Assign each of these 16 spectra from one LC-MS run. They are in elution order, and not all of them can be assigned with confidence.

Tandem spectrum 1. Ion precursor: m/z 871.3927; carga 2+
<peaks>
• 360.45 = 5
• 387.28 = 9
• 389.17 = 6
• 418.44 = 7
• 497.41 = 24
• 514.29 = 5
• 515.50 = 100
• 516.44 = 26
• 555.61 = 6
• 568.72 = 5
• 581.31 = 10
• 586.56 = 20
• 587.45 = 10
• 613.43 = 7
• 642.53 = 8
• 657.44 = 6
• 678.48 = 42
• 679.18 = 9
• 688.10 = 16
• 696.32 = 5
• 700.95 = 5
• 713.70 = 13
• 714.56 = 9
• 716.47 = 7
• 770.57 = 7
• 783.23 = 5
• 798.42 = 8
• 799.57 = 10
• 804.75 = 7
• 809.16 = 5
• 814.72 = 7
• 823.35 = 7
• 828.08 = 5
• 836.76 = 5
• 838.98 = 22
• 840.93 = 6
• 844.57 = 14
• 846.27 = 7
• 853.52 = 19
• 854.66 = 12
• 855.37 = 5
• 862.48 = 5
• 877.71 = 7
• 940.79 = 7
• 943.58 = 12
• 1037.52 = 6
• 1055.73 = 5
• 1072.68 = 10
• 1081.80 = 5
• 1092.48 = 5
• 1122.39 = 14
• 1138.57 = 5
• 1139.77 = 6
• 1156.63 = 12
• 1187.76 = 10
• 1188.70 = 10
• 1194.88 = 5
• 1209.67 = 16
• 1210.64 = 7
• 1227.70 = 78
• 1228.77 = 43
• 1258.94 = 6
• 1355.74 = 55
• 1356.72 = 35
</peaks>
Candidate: AEDAPADEEDLAPPSSK
Certainty: confident, 99%
Assignments: b4 387.28; y4 418.44; y5-H2O 497.41; y5 515.50; y5 isotope 516.44; y6 586.56; y6 isotope 587.45; a7 642.53; y13++ 678.48; b8 799.57; y8 814.72; y9 943.58; y10-NH3 1055.73; y10 1072.68; b11-H2O 1138.57; b11 1156.63; y11 1187.76; b12-H2O 1209.67; b12-H2O isotope 1210.64; b12 1227.70; b12 isotope 1228.77; y13 1355.74; y13 isotope 1356.72

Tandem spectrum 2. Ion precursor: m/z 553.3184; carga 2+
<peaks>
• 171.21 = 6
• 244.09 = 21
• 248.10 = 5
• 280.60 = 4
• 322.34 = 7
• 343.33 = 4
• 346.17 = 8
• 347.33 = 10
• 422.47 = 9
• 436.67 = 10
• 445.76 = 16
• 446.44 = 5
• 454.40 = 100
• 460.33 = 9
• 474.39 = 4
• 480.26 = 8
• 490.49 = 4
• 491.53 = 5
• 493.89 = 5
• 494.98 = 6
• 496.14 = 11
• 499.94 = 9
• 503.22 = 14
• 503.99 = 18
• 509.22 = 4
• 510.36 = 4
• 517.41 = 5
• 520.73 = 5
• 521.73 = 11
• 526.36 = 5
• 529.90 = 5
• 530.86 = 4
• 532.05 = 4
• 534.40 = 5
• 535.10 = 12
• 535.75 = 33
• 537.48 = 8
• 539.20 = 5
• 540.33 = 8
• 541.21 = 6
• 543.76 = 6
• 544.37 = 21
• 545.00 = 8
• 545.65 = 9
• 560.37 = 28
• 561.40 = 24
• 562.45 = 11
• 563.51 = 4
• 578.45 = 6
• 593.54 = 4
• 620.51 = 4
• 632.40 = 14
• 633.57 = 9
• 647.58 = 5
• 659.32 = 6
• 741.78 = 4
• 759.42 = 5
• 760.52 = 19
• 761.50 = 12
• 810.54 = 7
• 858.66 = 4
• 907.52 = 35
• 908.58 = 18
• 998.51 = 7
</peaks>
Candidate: VVM[Oxidation]QATLVTK
Certainty: confident, 99%
Assignments: a2 171.21; y2 248.10; b3 346.17; y3 347.33; y8++ 454.40; y4 460.33; b4 474.39; y9++ 503.99; y5 561.40; y5 isotope 562.45; y6 632.40; b7 759.42; y7 760.52; y7 isotope 761.50; y8 907.52; y8 isotope 908.58

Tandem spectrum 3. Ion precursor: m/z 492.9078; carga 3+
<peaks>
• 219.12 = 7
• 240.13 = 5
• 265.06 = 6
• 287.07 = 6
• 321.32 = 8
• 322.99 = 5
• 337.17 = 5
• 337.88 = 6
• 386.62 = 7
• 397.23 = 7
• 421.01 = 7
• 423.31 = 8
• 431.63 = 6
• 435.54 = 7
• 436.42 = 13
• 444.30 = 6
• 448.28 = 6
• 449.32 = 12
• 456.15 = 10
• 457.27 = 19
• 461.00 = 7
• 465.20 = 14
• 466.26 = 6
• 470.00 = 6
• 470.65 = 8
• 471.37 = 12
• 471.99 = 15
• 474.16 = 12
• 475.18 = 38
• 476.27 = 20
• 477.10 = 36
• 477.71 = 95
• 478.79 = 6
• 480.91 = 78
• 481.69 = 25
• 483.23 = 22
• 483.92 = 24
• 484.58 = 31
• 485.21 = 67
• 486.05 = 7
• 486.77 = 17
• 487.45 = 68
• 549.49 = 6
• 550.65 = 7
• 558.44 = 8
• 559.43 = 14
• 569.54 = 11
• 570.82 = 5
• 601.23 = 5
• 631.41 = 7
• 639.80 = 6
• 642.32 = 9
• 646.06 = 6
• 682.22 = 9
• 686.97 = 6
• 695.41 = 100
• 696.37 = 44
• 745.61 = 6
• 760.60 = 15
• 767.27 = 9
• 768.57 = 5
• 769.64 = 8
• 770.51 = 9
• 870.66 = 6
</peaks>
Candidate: unknown

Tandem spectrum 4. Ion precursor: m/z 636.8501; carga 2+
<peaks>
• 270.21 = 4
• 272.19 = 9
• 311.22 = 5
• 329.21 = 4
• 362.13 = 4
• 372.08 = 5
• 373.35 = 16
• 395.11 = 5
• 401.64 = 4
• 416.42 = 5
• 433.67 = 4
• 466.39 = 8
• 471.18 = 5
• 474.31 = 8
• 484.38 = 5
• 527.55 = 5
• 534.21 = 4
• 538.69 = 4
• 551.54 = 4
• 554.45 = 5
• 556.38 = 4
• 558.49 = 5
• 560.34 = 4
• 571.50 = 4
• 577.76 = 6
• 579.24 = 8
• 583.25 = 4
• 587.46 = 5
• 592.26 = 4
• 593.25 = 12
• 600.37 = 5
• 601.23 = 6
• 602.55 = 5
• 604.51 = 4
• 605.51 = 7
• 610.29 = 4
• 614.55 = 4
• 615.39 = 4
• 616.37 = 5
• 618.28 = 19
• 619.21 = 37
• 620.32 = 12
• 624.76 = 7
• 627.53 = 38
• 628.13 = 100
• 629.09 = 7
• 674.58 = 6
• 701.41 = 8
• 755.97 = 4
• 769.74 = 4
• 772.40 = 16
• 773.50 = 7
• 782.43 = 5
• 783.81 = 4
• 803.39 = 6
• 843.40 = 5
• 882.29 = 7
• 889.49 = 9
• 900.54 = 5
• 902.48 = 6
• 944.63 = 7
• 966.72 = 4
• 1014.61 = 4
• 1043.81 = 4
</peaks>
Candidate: QTVTAANITTPR
Certainty: confident, 99%
Assignments: y2 272.19; b3-H2O 311.22; b3 329.21; y3 373.35; y4 474.31; y5 587.46; precursor-H2O++ 628.13; y6 701.41; y7 772.40; y7 isotope 773.50; b8-NH3 782.43; y8 843.40; b9 900.54; y9 944.63

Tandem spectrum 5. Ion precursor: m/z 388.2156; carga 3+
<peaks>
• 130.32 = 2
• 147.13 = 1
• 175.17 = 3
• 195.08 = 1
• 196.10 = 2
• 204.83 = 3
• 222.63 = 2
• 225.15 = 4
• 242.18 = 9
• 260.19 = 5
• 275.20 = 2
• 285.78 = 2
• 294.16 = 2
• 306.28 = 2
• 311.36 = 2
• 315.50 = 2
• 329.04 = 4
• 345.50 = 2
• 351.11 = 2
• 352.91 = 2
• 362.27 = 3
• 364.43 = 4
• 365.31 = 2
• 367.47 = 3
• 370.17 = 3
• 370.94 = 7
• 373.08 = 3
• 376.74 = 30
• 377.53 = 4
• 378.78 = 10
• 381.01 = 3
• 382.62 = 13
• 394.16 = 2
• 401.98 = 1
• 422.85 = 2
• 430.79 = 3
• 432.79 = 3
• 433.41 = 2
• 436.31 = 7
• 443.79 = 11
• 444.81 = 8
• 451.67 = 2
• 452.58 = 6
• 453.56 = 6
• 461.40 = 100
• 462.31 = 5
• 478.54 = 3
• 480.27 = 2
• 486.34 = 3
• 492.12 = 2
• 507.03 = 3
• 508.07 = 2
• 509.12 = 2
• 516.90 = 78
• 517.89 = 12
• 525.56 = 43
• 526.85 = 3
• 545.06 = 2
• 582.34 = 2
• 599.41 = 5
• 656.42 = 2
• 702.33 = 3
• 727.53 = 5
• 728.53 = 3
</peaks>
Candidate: LQGHAGPNLQK
Certainty: confident, 99%
Assignments: b2-NH3 225.15; b2 242.18; y7++ 364.43; precursor-H2O+++ 382.62; y8++ 432.79; b4 436.31; y9++ 461.40; y10++ 525.56; y5 599.41; y6 656.42; y7 727.53

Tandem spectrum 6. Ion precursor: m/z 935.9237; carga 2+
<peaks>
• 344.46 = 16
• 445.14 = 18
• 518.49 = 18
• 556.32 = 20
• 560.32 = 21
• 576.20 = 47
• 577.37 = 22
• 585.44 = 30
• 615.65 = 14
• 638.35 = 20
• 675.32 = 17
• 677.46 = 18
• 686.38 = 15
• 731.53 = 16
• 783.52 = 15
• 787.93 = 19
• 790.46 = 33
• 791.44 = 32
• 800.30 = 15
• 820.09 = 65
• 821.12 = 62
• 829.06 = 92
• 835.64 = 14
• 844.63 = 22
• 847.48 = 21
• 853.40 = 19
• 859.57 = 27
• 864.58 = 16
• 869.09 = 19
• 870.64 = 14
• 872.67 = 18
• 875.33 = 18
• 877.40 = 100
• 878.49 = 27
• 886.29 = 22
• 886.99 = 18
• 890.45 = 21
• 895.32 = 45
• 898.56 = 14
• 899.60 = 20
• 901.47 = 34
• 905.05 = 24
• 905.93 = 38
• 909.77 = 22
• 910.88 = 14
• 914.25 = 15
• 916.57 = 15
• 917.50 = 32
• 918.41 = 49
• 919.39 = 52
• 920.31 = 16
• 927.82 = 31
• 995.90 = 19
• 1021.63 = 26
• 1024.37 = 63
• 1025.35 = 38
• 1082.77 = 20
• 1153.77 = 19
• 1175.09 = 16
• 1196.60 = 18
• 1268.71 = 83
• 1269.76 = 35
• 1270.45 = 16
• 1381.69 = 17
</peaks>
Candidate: TIQM[Oxidation]IDEFSDVNEGEK
Certainty: confident, 99%
Assignments: y4-NH3 445.14; y5 576.20; y5 isotope 577.37; b5-H2O 585.44; y6 675.32; y7 790.46; y14++ 829.06; b7 847.48; y8 877.40; y8 isotope 878.49; precursor-NH3++ 927.82; y9 1024.37; y9 isotope 1025.35; b10 1196.60; y11 1268.71; y11 isotope 1269.76; y12 1381.69

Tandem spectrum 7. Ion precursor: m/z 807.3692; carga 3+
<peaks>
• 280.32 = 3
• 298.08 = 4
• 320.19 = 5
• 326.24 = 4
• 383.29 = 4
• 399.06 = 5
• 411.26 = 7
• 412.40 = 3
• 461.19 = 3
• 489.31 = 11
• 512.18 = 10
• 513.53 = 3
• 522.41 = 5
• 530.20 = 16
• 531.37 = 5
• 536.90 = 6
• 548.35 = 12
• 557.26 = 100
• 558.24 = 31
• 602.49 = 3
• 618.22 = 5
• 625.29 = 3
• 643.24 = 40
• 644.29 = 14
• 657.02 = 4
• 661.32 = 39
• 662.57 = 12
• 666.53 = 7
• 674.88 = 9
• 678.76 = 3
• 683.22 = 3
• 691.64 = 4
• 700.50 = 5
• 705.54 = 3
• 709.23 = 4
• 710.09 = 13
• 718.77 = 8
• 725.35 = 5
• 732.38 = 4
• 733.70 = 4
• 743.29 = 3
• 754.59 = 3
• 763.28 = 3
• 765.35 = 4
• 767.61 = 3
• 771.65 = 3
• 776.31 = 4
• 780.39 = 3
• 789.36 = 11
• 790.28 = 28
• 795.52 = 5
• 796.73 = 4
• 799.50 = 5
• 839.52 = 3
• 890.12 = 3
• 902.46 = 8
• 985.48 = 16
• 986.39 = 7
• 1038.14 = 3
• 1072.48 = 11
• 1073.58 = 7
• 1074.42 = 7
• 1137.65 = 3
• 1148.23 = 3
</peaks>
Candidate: no confident match

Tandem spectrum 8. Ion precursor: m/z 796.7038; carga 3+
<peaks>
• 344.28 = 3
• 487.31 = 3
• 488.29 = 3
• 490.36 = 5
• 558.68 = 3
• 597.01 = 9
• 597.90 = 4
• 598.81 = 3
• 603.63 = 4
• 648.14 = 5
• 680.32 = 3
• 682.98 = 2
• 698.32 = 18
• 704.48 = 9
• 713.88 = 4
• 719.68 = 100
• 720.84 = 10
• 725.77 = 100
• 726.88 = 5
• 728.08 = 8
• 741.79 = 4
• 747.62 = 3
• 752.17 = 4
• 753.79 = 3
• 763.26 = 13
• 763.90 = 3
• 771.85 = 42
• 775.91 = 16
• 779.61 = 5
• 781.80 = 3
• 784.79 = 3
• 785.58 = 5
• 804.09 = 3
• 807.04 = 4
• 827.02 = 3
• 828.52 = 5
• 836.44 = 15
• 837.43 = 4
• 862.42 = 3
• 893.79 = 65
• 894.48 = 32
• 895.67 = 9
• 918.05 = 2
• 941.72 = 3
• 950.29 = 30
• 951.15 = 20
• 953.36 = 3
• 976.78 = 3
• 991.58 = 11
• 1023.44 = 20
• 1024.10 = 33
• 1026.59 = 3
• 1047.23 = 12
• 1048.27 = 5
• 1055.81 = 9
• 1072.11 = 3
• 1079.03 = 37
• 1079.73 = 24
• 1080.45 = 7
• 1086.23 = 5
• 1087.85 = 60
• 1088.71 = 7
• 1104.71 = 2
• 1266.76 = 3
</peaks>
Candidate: TIQM[Oxidation]IDEFSDVNEGEKELM[Oxidation]K
Certainty: probable, 90%
Assignments: y10++ 597.01; y12++ 698.32; y18+++ 725.77; y19+++ 763.26; y13++ 771.85; y15++ 893.79; y16++ 950.29; b17++ 991.58; y17++ 1023.44; y18++ 1087.85

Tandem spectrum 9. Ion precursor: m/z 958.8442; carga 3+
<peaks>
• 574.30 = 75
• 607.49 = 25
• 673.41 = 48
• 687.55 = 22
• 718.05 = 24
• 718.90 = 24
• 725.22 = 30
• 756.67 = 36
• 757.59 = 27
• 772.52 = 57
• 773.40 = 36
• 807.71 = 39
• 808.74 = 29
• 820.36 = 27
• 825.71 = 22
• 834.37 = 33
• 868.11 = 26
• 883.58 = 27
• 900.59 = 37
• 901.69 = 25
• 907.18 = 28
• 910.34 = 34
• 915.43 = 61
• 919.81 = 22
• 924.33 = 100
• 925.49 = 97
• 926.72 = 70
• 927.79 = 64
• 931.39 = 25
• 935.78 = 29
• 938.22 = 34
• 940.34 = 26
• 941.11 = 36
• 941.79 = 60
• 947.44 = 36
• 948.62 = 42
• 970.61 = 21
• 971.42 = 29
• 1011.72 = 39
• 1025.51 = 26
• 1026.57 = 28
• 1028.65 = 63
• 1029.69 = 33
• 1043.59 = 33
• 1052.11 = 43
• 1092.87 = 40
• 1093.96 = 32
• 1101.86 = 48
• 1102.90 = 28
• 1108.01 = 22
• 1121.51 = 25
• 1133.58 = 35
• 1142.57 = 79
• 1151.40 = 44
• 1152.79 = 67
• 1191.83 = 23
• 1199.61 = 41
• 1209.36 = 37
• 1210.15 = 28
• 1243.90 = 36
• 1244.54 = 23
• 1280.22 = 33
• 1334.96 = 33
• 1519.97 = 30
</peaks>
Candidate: VVGHLTTVQQQQQATNLQQVVNAAGNK
Certainty: probable, 90%
Assignments: y6 574.30; b6 607.49; y7 673.41; y8 772.52; y8 isotope 773.40; y9-NH3 883.58; y9 900.59; y9 isotope 901.69; b17++ 924.33; y18++ 970.61; y10 1028.65; y10 isotope 1029.69; b19++ 1052.11; b20++ 1101.86; b21++ 1151.40; b11 1191.83; b23++ 1243.90

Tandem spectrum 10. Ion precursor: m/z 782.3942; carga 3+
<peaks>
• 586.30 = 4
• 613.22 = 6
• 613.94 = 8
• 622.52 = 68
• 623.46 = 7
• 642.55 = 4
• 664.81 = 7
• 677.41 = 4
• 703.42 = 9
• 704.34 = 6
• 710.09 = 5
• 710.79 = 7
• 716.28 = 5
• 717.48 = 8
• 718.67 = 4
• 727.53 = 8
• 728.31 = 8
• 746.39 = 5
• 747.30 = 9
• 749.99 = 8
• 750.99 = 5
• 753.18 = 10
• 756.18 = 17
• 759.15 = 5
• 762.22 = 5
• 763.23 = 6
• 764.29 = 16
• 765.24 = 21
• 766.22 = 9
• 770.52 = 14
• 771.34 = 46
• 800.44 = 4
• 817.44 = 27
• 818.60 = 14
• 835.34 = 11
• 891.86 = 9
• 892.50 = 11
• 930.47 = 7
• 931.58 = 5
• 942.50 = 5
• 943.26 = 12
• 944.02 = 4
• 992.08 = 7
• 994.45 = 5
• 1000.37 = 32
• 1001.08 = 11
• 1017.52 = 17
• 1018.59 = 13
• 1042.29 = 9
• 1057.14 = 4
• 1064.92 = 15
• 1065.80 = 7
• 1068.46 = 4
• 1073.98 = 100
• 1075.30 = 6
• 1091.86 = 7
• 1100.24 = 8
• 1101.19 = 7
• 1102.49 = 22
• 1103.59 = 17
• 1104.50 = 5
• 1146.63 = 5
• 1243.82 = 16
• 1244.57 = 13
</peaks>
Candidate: AQM[Oxidation]DTNSKPLPESLNTNELVK
Certainty: confident, 99%
Assignments: y11++ 622.52; b12++ 664.81; y6 703.42; y13++ 727.53; b7-NH3 747.30; b7 764.29; b14++ 765.24; y7-NH3 800.44; y7 817.44; y7 isotope 818.60; y15++ 835.34; y16++ 891.86; y8 930.47; y8 isotope 931.58; y17++ 942.50; y18++ 1000.37; y9 1017.52; y9 isotope 1018.59; y19++ 1073.98; b20++ 1100.24; b10 1102.49; b10 isotope 1103.59; y10 1146.63

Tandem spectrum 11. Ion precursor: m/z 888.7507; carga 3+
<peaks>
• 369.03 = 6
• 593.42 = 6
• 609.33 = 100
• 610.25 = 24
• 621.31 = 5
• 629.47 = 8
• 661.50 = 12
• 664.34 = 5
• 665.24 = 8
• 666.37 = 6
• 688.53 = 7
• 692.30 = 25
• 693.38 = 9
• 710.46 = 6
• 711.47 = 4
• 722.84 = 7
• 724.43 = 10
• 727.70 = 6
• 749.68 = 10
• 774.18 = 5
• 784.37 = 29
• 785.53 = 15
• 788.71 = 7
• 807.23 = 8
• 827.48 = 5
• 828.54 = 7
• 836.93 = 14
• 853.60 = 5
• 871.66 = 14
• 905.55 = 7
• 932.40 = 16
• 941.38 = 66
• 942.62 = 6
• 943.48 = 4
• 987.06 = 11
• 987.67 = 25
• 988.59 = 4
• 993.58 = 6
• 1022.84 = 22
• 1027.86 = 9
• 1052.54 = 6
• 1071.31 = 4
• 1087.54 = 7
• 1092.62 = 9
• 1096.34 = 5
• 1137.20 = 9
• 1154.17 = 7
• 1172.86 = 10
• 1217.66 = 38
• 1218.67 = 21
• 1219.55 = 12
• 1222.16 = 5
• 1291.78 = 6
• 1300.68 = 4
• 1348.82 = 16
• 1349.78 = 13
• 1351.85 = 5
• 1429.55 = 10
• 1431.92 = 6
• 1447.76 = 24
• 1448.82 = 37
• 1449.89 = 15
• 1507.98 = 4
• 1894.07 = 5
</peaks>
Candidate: SGDVDFYPNGPAAGVPGASNVVEAAM[Oxidation]R
Certainty: probable, 90%
Assignments: y5 593.42; y12++ 609.33; b6 621.31; y6 692.30; y6 isotope 693.38; y15++ 722.84; b15++ 724.43; y16-H2O++ 749.68; b7 784.37; b7 isotope 785.53; y17++ 807.23; b18++ 836.93; b19-H2O++ 871.66; y8 905.55; y20-H2O++ or y20-NH3++ 932.40; y20++ 941.38; b21++ 987.06; y21++ 1022.84; b22-H2O++ 1027.86; b10 1052.54; y22++ 1096.34; y12 1217.66; y12 isotope 1218.67; b13 1291.78; b14 1348.82; b14 isotope 1349.78; b15-H2O 1429.55; b15 1447.76

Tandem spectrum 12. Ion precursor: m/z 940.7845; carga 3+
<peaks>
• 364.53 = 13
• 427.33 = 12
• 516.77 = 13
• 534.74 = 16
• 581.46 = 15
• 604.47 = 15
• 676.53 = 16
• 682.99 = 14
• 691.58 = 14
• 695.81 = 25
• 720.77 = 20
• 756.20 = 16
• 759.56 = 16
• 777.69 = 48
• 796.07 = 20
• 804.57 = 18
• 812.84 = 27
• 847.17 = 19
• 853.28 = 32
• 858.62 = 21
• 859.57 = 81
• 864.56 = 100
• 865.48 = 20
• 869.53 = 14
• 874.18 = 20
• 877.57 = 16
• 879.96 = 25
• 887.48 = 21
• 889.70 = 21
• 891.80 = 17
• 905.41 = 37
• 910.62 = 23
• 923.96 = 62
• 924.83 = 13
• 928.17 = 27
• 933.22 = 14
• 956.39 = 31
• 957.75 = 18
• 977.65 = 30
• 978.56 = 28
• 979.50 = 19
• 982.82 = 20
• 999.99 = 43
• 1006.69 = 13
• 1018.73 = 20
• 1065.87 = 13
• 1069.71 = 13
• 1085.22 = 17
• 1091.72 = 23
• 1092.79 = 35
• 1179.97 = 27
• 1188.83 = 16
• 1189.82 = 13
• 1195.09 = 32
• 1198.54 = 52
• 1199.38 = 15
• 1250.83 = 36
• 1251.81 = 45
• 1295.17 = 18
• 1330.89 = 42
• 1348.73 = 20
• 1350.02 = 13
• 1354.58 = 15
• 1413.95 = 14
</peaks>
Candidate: DLPTPESGIGGSLSNSESSNSIADAISSK
Certainty: probable, 90%
Assignments: b4 427.33; y7 691.58; y8 804.57; y9 891.80; b9 910.62; y20++ 956.39; b21-H2O++ 999.99; b11-H2O 1006.69; b22++ 1065.87; y11 1092.79; y12 1179.97; b26++ 1250.83

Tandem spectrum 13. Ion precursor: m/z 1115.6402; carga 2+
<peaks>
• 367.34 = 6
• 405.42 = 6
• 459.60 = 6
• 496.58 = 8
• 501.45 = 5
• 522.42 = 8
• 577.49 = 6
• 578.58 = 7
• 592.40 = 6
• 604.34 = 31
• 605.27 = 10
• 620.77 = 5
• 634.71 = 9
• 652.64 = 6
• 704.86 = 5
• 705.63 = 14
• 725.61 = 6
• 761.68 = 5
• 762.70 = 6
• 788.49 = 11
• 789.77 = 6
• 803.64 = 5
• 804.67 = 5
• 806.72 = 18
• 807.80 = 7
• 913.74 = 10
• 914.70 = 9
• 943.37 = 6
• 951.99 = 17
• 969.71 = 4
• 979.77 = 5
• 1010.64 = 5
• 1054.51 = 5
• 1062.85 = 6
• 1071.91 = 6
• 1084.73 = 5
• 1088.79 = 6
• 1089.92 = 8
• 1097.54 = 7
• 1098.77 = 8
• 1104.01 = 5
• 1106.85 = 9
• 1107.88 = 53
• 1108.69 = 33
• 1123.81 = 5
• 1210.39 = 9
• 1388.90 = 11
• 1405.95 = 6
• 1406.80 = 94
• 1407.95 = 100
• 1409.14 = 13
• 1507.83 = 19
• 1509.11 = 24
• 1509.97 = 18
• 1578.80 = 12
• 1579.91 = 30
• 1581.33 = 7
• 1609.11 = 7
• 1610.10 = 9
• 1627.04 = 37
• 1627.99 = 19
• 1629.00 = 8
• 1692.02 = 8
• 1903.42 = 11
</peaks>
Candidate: VGTAPIIATPTTPPPLVPTSATK
Certainty: probable, 90%
Assignments: y6 604.34; y6 isotope 605.27; b7 652.64; b8-H2O 705.63; b9-H2O 806.72; b9-H2O isotope 807.80; y9 913.74; y19++ 951.99; y10 1010.64; precursor-H2O++ 1106.85; y11 1107.88; y11 isotope 1108.69; b12 1123.81; y14-H2O 1388.90; y14 1406.80; y14 isotope 1407.95; y15 1507.83; y16 1578.80; b17-H2O 1609.11; b17 1627.04; b17 isotope 1627.99; y17 1692.02

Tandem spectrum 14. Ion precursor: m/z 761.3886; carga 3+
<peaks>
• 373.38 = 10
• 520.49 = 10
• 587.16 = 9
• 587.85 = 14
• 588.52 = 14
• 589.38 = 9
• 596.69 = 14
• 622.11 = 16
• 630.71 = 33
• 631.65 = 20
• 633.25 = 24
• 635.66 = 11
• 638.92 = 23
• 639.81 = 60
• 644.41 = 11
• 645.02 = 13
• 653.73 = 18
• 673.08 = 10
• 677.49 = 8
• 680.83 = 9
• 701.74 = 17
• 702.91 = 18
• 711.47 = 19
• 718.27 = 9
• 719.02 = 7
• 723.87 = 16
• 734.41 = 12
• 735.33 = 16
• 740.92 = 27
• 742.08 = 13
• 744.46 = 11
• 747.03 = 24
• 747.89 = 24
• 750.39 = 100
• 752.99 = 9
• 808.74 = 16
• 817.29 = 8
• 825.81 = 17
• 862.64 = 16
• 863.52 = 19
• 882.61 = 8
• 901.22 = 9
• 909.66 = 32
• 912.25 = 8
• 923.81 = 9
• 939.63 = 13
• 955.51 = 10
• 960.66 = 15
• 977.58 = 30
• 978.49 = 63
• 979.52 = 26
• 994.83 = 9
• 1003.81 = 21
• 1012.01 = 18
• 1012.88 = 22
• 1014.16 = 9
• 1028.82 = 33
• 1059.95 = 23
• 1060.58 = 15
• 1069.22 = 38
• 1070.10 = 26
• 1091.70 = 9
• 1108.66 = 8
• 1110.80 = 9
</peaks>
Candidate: none found

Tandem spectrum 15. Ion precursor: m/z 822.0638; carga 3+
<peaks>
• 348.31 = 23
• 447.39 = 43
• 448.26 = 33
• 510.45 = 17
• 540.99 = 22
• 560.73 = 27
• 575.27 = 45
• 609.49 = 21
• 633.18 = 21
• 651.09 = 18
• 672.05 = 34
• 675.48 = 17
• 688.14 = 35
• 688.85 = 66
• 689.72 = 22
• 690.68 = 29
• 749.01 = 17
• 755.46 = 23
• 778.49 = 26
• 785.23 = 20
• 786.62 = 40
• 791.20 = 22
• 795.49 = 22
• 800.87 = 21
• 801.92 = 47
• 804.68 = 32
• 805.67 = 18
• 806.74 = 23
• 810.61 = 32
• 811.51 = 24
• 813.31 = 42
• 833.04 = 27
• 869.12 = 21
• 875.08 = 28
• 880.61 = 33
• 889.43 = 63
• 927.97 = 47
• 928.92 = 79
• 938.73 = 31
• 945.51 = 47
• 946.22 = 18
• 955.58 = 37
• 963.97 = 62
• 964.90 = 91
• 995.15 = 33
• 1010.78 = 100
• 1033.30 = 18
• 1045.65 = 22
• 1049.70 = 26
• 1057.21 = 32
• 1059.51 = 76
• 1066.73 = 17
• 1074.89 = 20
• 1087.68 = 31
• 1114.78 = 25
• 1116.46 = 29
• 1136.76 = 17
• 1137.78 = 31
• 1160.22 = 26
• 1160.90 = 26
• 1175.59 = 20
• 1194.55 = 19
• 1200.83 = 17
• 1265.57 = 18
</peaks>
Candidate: GYM[Oxidation]GIATDFDLQGDYILQVNSK
Certainty: confident, 99%
Assignments: y3 348.31; y4 447.39; a5 510.45; y5 575.27; b6 609.49; y11++ 633.18; y6 688.85; y7 801.92; y16++ 928.92; b17++ 945.51; y17++ 963.97; y8 964.90; b10 1087.68; b20++ 1116.46; y10 1136.76; b11 1200.83

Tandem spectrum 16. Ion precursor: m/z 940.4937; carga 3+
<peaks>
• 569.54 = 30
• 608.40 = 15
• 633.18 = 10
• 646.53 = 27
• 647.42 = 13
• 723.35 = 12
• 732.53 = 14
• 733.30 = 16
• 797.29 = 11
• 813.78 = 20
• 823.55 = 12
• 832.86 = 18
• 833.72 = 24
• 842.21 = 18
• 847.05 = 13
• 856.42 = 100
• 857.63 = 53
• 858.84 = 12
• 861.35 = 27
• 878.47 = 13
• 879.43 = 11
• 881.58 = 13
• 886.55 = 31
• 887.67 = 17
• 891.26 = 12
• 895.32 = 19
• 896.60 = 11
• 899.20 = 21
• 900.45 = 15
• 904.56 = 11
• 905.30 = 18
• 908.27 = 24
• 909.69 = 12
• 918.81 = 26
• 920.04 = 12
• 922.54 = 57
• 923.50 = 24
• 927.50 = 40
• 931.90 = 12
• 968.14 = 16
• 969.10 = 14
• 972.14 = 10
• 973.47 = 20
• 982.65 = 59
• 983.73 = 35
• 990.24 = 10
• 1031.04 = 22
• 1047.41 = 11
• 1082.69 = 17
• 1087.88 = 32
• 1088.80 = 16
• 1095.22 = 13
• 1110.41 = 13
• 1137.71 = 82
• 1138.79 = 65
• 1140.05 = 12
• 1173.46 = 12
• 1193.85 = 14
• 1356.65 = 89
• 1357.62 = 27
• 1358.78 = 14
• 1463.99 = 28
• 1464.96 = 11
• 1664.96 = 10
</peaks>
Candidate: RVDDSLSISGYYPTQPLAPLPPAYAK
Certainty: probable, 90%
Assignments: y11++ 569.54; y6 646.53; y6 isotope 647.42; y14++ 732.53; b15++ 842.21; y8 856.42; b16-H2O++ 881.58; b8 886.55; b8 isotope 887.67; y9 927.50; b9 973.47; b18++ 982.65; b19++ 1031.04; b20++ 1087.88; y11 1137.71; y11 isotope 1138.79; b12 1356.65; b12 isotope 1357.62; y14 1463.99; y14 isotope 1464.96

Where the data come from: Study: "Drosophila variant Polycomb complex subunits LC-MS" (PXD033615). The analysed material came from Drosophila melanogaster. Recorded for this sample: material: embryo nuclear extract; time: 12 to 24 h embryos; treatment: bait Ez and Jarid2 (split-tag); genotype: split-tag transgenic line; method: split-tag affinity purification. The proteins underwent trypsin digestion. Fragmentation was done with CID. The fragment scans are low resolution (about ±0.5 m/z).